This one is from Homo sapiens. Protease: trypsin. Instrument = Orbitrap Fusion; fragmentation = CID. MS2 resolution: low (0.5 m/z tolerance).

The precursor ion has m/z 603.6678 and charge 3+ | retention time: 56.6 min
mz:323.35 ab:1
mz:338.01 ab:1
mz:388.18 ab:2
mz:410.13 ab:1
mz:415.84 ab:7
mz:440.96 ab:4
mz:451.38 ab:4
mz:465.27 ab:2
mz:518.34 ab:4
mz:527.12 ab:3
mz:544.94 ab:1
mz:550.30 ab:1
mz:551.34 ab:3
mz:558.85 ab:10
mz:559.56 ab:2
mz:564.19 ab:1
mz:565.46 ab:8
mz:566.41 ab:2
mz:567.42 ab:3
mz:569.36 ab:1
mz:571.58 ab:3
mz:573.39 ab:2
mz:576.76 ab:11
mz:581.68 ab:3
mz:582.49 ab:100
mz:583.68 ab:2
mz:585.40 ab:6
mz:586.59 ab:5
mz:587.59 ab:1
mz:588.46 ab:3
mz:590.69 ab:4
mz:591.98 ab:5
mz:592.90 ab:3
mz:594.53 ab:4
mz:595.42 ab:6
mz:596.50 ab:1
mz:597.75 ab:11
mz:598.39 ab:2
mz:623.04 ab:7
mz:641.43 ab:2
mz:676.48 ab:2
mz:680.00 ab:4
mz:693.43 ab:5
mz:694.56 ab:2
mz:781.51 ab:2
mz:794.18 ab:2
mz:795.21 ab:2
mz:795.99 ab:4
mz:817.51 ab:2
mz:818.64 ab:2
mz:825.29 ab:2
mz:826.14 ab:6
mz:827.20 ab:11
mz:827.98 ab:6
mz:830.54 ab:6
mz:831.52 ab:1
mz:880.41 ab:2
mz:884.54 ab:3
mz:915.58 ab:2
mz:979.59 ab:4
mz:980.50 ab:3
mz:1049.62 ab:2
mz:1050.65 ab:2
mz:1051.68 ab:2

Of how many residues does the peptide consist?
10 residues long.

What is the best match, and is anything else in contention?
(tmtpro)-TNM(ox)NVVHQNK(tmtpro)
Estimated confidence: 99%

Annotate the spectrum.
597.75,parent-H2O+++
558.85,b7++
565.46,y2
623.04,b8++
415.84,y4++
830.54,y4
693.43,y3
680.00,b9++
979.59,b6
451.38,y1
440.96,b5++
980.50,b6 13C
465.27,y5++
694.56,y3 13C
676.48,y3-NH3
566.41,y2 13C
831.52,y4 13C

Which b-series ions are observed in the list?
b5, b6, b7, b8 and b9.

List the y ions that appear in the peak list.
y1, y2, y3, y4 and y5.

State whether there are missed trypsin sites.
None.